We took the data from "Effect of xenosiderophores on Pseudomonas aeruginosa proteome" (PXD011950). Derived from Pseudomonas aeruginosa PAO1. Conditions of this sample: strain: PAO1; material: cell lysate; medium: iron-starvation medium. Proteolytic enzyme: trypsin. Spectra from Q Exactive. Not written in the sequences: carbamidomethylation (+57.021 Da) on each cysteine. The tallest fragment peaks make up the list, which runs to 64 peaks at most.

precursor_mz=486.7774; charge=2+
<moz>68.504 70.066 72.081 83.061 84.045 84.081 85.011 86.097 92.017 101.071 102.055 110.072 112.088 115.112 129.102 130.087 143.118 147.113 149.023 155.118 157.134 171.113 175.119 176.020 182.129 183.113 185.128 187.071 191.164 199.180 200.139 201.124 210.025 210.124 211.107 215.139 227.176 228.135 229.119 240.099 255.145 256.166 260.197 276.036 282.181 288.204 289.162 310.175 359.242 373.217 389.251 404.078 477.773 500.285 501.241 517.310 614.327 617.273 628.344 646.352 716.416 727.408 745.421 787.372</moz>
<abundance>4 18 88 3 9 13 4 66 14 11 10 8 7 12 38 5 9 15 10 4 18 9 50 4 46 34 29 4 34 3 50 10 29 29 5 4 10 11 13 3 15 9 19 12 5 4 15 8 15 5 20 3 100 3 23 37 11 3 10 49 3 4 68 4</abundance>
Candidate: QVVEQTIR, probability 99%
PTMs: none
Calculated mass: 971.5400 Da
Error: +0.3 ppm
Share of listed intensity explained: 56%
Cleavages seen: 6 of 7
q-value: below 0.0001
Stretches of unproven order: Q1-V2
Matched peaks: y1 (175.119), y2 (288.204), y3 (389.251), y4 (517.310), y5 (646.352), y6 (745.421), y6 2+ (373.217), b2 (228.135), y4-NH3 (500.285), y5-H2O (628.344), y6-H2O (727.408), b2-H2O (210.124), b2-NH3 (211.107), b3-NH3 (310.175), a1 (101.071), a2 (200.139), precursor-H2O 2+ (477.773), internal VE-CO (201.124), internal TI (215.139), internal VE (229.119), imm V (72.081), imm E-H2O (84.045), imm L/I (86.097), imm E (102.055), imm R-NH3 (112.088)